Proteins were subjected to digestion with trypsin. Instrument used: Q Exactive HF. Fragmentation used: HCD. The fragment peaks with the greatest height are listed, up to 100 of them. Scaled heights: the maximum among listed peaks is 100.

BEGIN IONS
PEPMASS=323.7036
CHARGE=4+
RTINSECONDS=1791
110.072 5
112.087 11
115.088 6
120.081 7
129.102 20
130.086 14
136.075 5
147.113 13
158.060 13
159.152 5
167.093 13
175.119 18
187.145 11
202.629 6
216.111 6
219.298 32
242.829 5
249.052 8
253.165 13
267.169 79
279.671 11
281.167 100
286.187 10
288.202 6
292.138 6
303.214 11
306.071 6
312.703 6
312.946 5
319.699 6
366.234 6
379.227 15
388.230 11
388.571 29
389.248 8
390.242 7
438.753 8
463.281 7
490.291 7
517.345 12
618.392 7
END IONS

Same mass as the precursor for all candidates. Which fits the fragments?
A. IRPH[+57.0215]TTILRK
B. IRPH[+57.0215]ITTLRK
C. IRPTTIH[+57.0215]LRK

B, that is, IRPH[+57.0215]ITTLRK. Looking at matched b and y ions, we get 5 for A, 8 for B and 4 for C.

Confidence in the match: 0.85
Fragment matches:
  110.072 immonium H
  112.087 immonium R-NH3
  129.102 y_1-H2O
  130.086 y_1-NH3
  147.113 y_1
  175.119 b_3-H2O++
  253.165 b_2-NH3
  281.167 b_4++
  286.187 y_2-NH3
  292.138 int. PH[+57.0215]
  303.214 y_2
  379.227 b_6-H2O++
  388.230 b_6++
  438.753 b_7++
  463.281 y_7++
  517.345 y_4
  618.392 y_5